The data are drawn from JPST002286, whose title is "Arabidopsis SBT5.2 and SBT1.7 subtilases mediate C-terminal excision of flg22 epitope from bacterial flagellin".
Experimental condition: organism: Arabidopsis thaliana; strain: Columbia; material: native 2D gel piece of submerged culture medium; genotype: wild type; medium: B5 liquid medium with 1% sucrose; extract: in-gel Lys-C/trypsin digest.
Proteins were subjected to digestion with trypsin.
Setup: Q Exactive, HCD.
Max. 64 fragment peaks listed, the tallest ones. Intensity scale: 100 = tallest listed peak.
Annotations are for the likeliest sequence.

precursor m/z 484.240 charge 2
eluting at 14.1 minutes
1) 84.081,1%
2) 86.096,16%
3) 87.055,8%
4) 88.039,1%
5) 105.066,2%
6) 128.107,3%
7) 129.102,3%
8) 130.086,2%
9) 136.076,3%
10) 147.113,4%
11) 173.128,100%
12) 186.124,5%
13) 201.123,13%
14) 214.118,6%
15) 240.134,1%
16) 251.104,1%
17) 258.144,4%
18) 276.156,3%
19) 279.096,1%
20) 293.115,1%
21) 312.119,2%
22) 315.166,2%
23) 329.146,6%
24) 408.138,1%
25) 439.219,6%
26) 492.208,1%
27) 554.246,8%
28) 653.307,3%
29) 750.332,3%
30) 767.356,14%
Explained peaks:
147.11: y1+ +K
276.16: y2+ +E
439.22: y3+ +Y
554.25: y4+ +D
653.31: y5+ +V
767.36: y6+ +N
201.12: b2+ +SI
315.17: b3+ +N
129.10: y1-H2O+
130.09: y1-NH3+
258.14: y2-H2O+
750.33: y6-NH3+
173.13: a2+
186.12: internal-NV-CO
214.12: internal-NV
251.10: internal-DY-CO
279.10: internal-DY
293.12: internal-YE
329.15: internal-NVD
408.14: internal-DYE
492.21: internal-NVDY
84.08: immonium K-NH3
86.10: immonium L/I
87.06: immonium N
88.04: immonium D
136.08: immonium Y
Assignment: SINVDYEK
Confidence: almost certain, 99%
Molecular formula: C42H66N10O16
Calculated monoisotopic mass: 966.4658 Da
Bonds covered: 6 of 7
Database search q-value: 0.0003
Observed mass: 966.465 Da
Residues whose order the peaks leave open: S1-I2